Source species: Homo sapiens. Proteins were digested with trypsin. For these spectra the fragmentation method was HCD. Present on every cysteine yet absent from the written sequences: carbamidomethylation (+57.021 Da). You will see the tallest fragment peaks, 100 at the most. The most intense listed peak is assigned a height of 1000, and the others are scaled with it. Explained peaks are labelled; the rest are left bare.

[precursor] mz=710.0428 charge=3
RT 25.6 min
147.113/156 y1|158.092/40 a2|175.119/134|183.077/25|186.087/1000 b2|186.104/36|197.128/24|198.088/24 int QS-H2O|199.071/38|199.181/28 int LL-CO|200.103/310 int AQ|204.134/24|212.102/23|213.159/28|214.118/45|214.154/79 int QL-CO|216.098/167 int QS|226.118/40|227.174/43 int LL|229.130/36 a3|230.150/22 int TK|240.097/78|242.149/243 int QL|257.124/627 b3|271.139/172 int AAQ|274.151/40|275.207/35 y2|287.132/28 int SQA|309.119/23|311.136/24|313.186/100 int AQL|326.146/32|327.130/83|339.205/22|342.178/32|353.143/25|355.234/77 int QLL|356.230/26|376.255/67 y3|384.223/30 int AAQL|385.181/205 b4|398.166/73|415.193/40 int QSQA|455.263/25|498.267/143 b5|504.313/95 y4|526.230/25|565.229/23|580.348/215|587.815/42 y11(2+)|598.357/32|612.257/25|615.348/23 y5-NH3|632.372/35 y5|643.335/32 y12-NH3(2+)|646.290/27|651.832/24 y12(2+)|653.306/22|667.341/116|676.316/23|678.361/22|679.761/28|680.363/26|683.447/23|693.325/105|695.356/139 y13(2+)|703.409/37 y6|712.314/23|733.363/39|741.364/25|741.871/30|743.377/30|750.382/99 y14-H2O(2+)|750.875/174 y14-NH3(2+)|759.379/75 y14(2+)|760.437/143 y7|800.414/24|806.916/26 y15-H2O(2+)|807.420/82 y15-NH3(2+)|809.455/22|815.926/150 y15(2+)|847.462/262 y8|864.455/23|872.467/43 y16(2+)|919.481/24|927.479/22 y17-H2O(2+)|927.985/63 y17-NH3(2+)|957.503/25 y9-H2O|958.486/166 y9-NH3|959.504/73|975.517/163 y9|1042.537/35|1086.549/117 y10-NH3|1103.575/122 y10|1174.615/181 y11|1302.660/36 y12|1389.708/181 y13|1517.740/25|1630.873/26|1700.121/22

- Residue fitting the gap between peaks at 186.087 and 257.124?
  Measured gap 71.037 versus residue mass 71.037: a match to alanine (A).

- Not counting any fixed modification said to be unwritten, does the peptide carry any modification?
  Yes. Modification(s): carbamylation on the N-terminus.

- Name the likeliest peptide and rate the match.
  * [+43.0058]-AAAQLLQSQAQQSGAQQTKK - 0.99

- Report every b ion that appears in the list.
  b2, b3, b4 and b5.